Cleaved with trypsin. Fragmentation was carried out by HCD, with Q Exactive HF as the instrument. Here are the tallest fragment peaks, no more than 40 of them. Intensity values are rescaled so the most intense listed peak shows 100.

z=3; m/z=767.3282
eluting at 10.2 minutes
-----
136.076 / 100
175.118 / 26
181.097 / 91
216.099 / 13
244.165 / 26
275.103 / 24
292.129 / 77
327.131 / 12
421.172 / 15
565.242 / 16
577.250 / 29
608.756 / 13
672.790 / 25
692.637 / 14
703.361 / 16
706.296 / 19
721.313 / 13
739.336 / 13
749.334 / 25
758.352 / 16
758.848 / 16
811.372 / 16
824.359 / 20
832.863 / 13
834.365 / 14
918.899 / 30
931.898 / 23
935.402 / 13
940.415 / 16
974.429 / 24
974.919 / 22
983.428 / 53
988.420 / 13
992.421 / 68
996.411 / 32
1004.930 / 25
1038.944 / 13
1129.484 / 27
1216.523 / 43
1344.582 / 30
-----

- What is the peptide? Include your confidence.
  YQESQYR[Deamidated]QSHGTQEGC[Carbamidomethyl]ANR - 90%

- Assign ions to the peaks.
  136.076 is imm. Y, 175.118 is y1, 216.099 is SQ internal, 275.103 is b2-NH3, 292.129 is b2, 421.172 is b3, 565.242 is y10²⁺, 577.250 is y5, 608.756 is y11²⁺, 672.790 is y12²⁺, 706.296 is y6, 824.359 is y14-NH3²⁺, 832.863 is y14²⁺, 834.365 is y7, 931.898 is y16-NH3²⁺, 935.402 is y8, 940.415 is y16²⁺, 974.429 is y9-H2O, 992.421 is y9, 996.411 is y17-NH3²⁺, 1004.930 is y17²⁺, 1129.484 is y10, 1216.523 is y11, 1344.582 is y12

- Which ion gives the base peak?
  The peak at m/z 136.076 belongs to imm. Y, i.e. the immonium ion of tyrosine.

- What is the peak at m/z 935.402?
  The peak at m/z 935.402 is y8: the last 8 residues (TQEGCANR), charge 1+.

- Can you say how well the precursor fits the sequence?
  -1.9 ppm, based on a calculated m/z of 767.3297.